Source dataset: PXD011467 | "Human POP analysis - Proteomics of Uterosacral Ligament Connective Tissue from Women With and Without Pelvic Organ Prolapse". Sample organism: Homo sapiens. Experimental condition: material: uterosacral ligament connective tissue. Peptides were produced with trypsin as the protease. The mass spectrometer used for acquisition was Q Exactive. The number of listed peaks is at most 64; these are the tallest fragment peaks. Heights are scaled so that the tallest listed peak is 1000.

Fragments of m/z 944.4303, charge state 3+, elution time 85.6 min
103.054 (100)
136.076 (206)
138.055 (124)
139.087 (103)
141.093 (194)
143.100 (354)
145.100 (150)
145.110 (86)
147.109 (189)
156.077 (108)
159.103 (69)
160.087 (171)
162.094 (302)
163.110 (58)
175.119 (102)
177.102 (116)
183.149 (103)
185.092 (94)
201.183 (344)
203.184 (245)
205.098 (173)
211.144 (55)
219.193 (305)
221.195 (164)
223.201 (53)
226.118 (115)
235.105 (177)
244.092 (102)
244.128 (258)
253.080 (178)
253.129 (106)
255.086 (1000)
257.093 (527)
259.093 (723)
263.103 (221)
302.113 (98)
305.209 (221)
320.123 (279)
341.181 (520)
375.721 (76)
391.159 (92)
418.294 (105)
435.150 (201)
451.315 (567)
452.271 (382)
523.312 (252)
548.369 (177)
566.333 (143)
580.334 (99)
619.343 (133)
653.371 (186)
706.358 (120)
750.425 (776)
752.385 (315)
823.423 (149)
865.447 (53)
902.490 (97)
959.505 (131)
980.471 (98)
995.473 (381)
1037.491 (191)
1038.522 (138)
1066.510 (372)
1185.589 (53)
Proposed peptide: [+304.2054]-FAGGDAGDAFDGFDFGDDPSDK[+304.2054], probability 0.99
Modified residues: an iTRAQ 8-plex tag on the N-terminus and an iTRAQ 8-plex tag on K22
Precursor error: -4.5 ppm
Intensity explained: 37%
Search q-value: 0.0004
Protein match: Fibrinogen gamma chain (FGG, P02679)
Protein positions: 307-328
Organism: Homo sapiens
Precursor neutral mass: 2830.269 Da
Peptide ends: one end was not made by the enzyme
Stretches of unproven order: G4-D5, G7-D8, F10-F15
Interpreted peaks:
103.054 (100) "?"
136.076 (206) "?"
138.055 (124) "?"
139.087 (103) "?"
141.093 (194) "?"
143.100 (354) "?"
145.100 (150) "?"
145.110 (86) "?"
147.109 (189) "?"
156.077 (108) "?"
159.103 (69) "?"
160.087 (171) "?"
162.094 (302) "?"
163.110 (58) "?"
175.119 (102) "?"
177.102 (116) "?"
183.149 (103) "?"
185.092 (94) "?"
201.183 (344) "?"
203.184 (245) "?"
205.098 (173) "?"
211.144 (55) "?"
219.193 (305) "?"
221.195 (164) "?"
223.201 (53) "?"
226.118 (115) "?"
235.105 (177) "?"
244.092 (102) "int. GDA"
244.128 (258) "?"
253.080 (178) "?"
253.129 (106) "?"
255.086 (1000) "?"
257.093 (527) "?"
259.093 (723) "?"
263.103 (221) "?"
302.113 (98) "?"
305.209 (221) "whole tag"
320.123 (279) "int. FDG"
341.181 (520) "?"
375.721 (76) "y4++"
391.159 (92) "int. GDAF"
418.294 (105) "?"
435.150 (201) "int. DGFD"
451.315 (567) "y1"
452.271 (382) "b1"
523.312 (252) "b2"
548.369 (177) "?"
566.333 (143) "y2"
580.334 (99) "b3"
619.343 (133) "b4-H2O"
653.371 (186) "y3"
706.358 (120) "?"
750.425 (776) "y4"
752.385 (315) "b5"
823.423 (149) "b6"
865.447 (53) "y5"
902.490 (97) "?"
959.505 (131) "?"
980.471 (98) "y6"
995.473 (381) "b8"
1037.491 (191) "y7"
1038.522 (138) "?"
1066.510 (372) "b9"
1185.589 (53) "?"